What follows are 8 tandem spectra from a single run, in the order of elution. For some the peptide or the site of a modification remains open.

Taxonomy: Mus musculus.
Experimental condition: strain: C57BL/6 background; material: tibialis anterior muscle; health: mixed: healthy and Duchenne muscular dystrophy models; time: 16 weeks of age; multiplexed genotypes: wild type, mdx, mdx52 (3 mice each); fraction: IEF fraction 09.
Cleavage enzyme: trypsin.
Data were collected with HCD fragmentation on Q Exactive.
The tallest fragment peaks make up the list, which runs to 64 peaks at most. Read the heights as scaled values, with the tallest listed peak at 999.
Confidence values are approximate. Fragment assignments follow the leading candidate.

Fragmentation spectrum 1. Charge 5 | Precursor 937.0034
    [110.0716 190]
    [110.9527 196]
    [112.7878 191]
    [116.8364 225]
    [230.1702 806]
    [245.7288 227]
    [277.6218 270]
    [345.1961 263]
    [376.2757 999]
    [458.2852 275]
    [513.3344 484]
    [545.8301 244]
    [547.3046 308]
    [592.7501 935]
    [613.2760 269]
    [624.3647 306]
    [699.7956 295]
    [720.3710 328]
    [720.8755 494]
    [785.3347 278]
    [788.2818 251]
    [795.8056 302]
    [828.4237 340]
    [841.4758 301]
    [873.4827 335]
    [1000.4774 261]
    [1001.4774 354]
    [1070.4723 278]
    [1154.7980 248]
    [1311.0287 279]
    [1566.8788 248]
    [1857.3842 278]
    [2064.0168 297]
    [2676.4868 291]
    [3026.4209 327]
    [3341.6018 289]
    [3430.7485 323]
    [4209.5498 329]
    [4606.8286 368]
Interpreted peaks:
110.07,immonium H
230.17,cleaved tag
345.20,b1
376.28,y1
458.29,b2
513.33,y2
547.30,y7^2
592.75,b8^2
624.36,y3-NH3
720.37,y11^2
720.88,y11^2 isotope
1000.48,y16^2
Top candidate: (+229.16)-DLHDDDEDEEM(+15.99)AETADGDSMNVEESSQGSTTSDHLQHK(+229.16) picked at isotope +2 - very low or (+229.16)-DLHDDDEDEEMAETADGDSM(+15.99)NVEESSQGSTTSDHLQHK(+229.16) picked at isotope +2 - very low
The fragments leave the site open.
Observed mass: 4679.981 Da (M+2 peak)

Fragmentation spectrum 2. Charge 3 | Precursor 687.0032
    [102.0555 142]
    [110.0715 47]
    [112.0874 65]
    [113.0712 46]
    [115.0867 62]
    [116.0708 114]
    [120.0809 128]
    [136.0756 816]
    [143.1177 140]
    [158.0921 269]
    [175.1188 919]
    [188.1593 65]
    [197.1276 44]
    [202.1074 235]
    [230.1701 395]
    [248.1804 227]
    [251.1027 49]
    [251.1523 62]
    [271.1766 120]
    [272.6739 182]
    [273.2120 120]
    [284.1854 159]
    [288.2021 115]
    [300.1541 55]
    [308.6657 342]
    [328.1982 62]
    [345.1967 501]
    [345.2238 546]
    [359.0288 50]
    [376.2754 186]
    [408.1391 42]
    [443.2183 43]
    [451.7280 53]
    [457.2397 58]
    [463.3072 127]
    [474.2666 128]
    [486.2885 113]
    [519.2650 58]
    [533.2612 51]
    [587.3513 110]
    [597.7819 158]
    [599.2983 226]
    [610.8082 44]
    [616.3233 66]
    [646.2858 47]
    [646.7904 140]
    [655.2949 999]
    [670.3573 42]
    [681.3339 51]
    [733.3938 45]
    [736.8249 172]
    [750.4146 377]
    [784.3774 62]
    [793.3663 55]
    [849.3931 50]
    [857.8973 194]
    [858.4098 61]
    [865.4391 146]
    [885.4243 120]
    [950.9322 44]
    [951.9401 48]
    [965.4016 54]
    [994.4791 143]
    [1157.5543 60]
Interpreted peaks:
102.06,immonium E
112.09,immonium R-NH3
136.08,immonium Y
158.09,y1-NH3
175.12,y1
230.17,cleaved tag
251.15,b2^2
271.18,y2-NH3
288.20,y2
300.15,b3-NH3^2
308.67,b3^2
328.20,y3-NH3
345.20,b1
345.22,y3
408.14,internal YED
443.22,b6-NH3^2
451.73,b6^2
457.24,y4-NH3
474.27,y4
533.26,b7^2
587.35,y5
597.78,b8^2
599.30,b3-NH3
616.32,b3
646.29,b9-H2O^2
655.29,b9^2
733.39,y6-NH3
736.82,b10^2
750.41,y6
784.38,b5-NH3
793.37,b11^2
857.90,b12^2
865.44,y7
885.42,b6-NH3
994.48,y8
1157.55,y9
Top candidate: (+229.16)-N(+0.98)RDQGTYEDYLEGLR - very high
Elemental formula: C85[13C]4H136N23[15N]O32; Observed mass: 2057.988 Da

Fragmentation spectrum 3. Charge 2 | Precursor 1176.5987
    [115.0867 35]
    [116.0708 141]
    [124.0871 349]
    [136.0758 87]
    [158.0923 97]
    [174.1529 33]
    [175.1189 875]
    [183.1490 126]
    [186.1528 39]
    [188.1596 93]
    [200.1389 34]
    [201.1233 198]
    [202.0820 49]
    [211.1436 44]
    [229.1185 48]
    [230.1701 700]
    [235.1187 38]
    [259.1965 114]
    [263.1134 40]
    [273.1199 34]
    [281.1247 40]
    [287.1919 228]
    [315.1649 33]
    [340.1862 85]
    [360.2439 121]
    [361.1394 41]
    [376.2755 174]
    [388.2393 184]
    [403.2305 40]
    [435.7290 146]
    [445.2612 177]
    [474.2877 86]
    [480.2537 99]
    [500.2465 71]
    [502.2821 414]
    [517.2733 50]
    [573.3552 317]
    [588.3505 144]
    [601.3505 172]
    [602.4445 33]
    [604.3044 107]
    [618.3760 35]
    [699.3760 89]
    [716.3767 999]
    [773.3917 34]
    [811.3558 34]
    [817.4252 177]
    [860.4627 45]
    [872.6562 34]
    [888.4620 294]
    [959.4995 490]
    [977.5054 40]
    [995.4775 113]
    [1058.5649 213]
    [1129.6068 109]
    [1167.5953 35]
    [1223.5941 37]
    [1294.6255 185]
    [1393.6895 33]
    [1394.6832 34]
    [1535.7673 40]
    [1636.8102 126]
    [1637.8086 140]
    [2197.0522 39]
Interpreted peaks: none
Top candidate: no peptide assigned
Observed mass: 2351.183 Da

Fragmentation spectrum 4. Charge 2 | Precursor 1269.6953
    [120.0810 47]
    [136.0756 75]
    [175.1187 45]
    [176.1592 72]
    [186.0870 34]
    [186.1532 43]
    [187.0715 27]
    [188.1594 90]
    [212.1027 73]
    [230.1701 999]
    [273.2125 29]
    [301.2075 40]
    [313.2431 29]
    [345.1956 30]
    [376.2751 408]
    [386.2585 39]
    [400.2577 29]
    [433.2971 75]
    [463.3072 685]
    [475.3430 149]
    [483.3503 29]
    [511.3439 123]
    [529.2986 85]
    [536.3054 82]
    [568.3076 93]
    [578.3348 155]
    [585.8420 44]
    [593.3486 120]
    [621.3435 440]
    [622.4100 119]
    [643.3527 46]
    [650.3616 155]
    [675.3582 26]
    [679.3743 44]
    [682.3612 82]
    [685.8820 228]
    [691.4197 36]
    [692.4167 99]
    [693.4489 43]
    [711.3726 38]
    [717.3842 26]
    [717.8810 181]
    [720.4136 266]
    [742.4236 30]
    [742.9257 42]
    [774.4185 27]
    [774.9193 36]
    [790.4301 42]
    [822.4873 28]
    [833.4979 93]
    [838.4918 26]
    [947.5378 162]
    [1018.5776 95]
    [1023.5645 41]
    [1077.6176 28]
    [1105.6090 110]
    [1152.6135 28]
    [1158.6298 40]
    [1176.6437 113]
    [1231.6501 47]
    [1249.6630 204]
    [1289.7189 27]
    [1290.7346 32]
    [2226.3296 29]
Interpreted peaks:
120.08,immonium F
136.08,immonium Y
186.09,internal NA
187.07,internal EG
230.17,cleaved tag
376.28,y1
463.31,y2
578.33,y3
593.35,a2
621.34,b2
691.42,y4
692.42,a3
720.41,b3
833.50,b4
838.49,y5
947.54,b5
1018.58,b6
1023.56,y7
1077.62,a7
1105.61,b7
1152.61,y8
1158.63,b8-H2O
1176.64,b8
1231.65,y9-H2O
1249.66,y9
1289.72,b9
Top candidate: (+229.16)-YK(+100.02)VLNASAIPEGQFIDSK(+229.16) - high
Elemental formula: C110[13C]8H186N24[15N]2O35; Observed mass: 2537.376 Da

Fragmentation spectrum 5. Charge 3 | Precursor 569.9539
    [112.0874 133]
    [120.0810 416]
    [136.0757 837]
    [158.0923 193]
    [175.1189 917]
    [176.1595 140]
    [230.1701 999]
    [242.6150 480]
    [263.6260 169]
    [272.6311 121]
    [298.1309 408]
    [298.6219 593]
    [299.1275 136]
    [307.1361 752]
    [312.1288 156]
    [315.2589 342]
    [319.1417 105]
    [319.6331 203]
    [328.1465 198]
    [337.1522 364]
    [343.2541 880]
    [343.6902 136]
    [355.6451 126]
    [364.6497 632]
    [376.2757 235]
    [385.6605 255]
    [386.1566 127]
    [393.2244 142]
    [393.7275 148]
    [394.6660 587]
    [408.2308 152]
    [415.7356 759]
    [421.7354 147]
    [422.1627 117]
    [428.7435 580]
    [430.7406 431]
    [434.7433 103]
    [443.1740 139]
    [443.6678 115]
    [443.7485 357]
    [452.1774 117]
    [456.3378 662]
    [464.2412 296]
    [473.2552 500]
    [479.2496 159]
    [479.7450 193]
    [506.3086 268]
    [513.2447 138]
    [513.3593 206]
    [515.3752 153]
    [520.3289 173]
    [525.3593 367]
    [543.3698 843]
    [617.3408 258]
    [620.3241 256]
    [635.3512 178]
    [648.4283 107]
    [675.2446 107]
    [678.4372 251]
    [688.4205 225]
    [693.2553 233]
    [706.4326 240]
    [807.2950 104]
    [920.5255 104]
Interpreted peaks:
112.09,immonium R-NH3
120.08,immonium F
136.08,immonium Y
158.09,y1-NH3
175.12,y1
230.17,cleaved tag
315.26,a1
328.15,y5-H2O^2
337.15,y5^2
343.25,b1
385.66,y6-H2O^2
386.16,y6-NH3^2
394.67,y6^2
443.17,y7-H2O^2
443.67,y7-NH3^2
452.18,y7^2
456.34,b2
506.31,y4
515.38,a3
525.36,b3-H2O
543.37,b3
678.44,a4
688.42,b4-H2O
706.43,b4
920.53,b6
Top candidate: (+229.16)-LLSYVDDEAFIR with a calcium ion in place of two protons (+37.947 Da) (unlocalised) - high
Observed mass: 1706.840 Da

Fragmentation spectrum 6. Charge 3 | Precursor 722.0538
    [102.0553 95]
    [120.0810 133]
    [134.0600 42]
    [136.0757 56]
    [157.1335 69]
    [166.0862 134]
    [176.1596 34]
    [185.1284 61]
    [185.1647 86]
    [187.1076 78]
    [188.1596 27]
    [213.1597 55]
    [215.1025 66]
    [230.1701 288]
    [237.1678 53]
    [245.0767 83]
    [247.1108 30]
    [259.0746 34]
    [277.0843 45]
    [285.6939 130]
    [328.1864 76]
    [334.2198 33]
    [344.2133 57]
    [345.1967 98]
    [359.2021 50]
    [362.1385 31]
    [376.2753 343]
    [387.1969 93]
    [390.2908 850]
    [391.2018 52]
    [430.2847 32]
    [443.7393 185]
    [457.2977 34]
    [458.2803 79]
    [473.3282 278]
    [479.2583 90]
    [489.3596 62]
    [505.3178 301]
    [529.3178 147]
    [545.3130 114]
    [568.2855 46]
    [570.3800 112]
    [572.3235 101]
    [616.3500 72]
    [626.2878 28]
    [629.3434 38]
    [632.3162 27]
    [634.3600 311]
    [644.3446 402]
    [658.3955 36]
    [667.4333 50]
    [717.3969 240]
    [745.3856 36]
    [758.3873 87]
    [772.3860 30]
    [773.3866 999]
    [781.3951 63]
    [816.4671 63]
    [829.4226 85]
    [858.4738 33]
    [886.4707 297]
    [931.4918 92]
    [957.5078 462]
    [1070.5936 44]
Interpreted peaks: none
Top candidate: not identified
Observed mass: 2163.140 Da

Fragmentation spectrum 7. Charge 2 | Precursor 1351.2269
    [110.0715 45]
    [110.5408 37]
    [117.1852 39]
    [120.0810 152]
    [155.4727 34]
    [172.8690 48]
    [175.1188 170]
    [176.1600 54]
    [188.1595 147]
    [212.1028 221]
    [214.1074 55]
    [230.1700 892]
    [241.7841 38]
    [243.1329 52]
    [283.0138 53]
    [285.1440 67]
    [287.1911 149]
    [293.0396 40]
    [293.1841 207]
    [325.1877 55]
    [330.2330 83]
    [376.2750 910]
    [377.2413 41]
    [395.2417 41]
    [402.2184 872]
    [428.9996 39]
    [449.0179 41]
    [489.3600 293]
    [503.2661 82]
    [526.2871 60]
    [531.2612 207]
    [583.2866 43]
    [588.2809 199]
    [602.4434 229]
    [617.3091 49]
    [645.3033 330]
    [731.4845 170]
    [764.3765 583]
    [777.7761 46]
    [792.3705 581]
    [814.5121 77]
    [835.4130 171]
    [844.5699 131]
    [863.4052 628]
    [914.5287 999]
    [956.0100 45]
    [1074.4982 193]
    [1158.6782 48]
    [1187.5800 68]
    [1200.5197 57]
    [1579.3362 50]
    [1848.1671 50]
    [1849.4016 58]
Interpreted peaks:
120.08,immonium F
212.10,internal PN
230.17,cleaved tag
243.13,internal LE
287.19,b1
325.19,internal PNI
376.28,y1
402.22,b2
489.36,y2
503.27,a3
531.26,b3
588.28,b4
602.44,y3
617.31,a5
645.30,b5
731.48,y4
764.38,a6
792.37,b6
835.41,a7
844.57,y5
863.41,b7
1074.50,b9
1187.58,b10
Top candidate: (+229.16)-GDEGGFAPNILENNEALELLK(+229.16) - very high
Elemental formula: C114[13C]8H195N27[15N]2O39; Observed mass: 2700.439 Da

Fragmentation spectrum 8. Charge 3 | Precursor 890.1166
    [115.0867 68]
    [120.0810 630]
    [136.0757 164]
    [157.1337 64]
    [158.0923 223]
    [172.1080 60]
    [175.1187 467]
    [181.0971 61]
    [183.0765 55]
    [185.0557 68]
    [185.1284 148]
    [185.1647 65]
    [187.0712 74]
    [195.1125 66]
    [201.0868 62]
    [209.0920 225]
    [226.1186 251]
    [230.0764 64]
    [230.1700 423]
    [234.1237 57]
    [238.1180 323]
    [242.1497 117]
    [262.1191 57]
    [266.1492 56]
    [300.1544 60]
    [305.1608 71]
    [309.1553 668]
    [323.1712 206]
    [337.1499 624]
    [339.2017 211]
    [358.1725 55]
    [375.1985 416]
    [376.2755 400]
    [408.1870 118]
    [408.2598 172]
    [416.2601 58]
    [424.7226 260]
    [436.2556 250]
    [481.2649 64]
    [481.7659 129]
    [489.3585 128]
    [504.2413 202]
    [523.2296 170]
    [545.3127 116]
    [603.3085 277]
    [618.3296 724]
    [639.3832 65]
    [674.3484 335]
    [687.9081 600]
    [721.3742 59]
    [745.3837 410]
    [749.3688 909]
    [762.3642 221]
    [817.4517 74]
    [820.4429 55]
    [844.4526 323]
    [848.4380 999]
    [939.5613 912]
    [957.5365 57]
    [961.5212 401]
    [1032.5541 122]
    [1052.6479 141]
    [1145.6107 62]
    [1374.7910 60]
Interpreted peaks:
120.08,immonium F
157.13,internal LA-CO
158.09,y1-NH3
175.12,y1
183.08,internal E(+14.02)G-H2O
185.13,internal LA
187.07,internal AD
201.09,internal E(+14.02)G
230.08,internal DN
230.17,cleaved tag
234.12,internal NF-CO
242.15,internal VAA
262.12,internal NF
300.15,internal LAD
358.17,y3-NH3
375.20,y3
504.24,y4
603.31,y5
618.33,b4
674.35,y6
721.37,a5
745.38,y7
749.37,b5
820.44,a6
844.45,y8
848.44,b6
957.54,y9
961.52,b7
1032.55,b8
1145.61,y11
Top candidate: (+229.16)-TASEMVLADDNFSTIVAAVEE(+14.02)GR - high
Elemental formula: C111[13C]4H187N28[15N]O41S; Observed mass: 2667.328 Da